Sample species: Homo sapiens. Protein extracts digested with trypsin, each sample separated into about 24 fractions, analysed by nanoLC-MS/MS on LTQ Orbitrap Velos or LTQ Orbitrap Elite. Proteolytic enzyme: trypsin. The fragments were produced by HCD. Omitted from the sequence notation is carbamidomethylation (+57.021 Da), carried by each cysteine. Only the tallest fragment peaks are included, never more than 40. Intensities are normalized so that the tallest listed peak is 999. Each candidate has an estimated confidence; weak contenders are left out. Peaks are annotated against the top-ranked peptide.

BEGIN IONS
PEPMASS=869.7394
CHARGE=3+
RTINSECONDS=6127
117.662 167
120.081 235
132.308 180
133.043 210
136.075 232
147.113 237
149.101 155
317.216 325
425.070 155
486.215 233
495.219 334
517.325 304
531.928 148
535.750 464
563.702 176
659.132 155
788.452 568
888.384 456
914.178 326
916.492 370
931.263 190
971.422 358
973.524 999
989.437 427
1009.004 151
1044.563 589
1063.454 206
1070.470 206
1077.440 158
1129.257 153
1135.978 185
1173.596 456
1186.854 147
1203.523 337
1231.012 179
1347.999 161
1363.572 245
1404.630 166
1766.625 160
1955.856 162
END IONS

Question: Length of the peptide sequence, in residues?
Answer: 24 residues in total.

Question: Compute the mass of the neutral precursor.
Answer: 2606.196 Da, the result of (m/z minus 1.00728) times 3.

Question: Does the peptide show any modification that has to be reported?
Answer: Yes. Modification list: acetylation on the N-terminus.

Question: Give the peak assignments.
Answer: 147.11 [y(1)], 317.22 [y(3)], 517.33 [y(5)], 788.45 [y(8)], 916.49 [y(9)], 973.52 [y(10)], 1044.56 [y(11)], 1173.60 [y(12)], 888.38 [b(7)], 989.44 [b(8)], 495.22 [b(8)^2], 1203.52 [b(10)], 1363.57 [b(11)], 971.42 [b(8)-H2O], 486.22 [b(8)-H2O^2], 1070.47 [b(9)-H2O], 535.75 [b(9)-H2O^2], 120.08 [imm F], 133.04 [imm C(cam)], 136.08 [imm Y]

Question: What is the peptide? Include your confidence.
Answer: {"[Acetyl]-AHEPTYFTVDCAEAGQGDVSIGIK": "99%"}